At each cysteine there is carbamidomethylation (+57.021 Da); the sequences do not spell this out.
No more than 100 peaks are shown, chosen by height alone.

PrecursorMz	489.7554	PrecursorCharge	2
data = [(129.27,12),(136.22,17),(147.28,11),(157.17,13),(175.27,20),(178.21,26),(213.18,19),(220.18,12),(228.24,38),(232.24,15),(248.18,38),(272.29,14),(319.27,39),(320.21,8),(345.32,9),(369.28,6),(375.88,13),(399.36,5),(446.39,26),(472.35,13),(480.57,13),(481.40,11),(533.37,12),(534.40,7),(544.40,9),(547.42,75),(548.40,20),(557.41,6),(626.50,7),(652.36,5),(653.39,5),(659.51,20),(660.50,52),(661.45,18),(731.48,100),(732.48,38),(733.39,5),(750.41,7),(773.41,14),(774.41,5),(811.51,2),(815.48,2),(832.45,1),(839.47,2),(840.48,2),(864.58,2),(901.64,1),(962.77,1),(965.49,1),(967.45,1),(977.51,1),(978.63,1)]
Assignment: SCAITTLGR (0.99)
Modifications: only the fixed ones | Mass error: -0.2 ppm | Share of listed intensity explained: 61% | Measured neutral mass: 977.496 Da | Stretches of unproven order: S1-C2
Annotation: 157.17 is y1-H2O | 175.27 is y1 | 220.18 is a2 | 232.24 is y2 | 248.18 is b2 | 319.27 is b3 | 345.32 is y3 | 446.39 is y4 | 533.37 is b5 | 547.42 is y5 | 548.40 is y5 13C | 660.50 is y6 | 661.45 is y6 13C | 731.48 is y7 | 732.48 is y7 13C

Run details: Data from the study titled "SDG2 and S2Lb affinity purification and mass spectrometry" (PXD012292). The sample comes from Arabidopsis thaliana. Affinity purification-mass spectrometry was used to identify proteins interacting with the Arabidopsis histone H3K4 methyltransferase SDG2 and the COMPASS-like subunit S2Lb. Immunoprecipitates from myc-SDG2 and S2Lb-GFP expressing seedlings were compared with wild-type seedling controls across biological replicates. Sample conditions: material: seedlings; time: 10 days old. Digestion protease: trypsin. Source instrument: Orbitrap Fusion. MS2 resolution: low (0.5 m/z tolerance).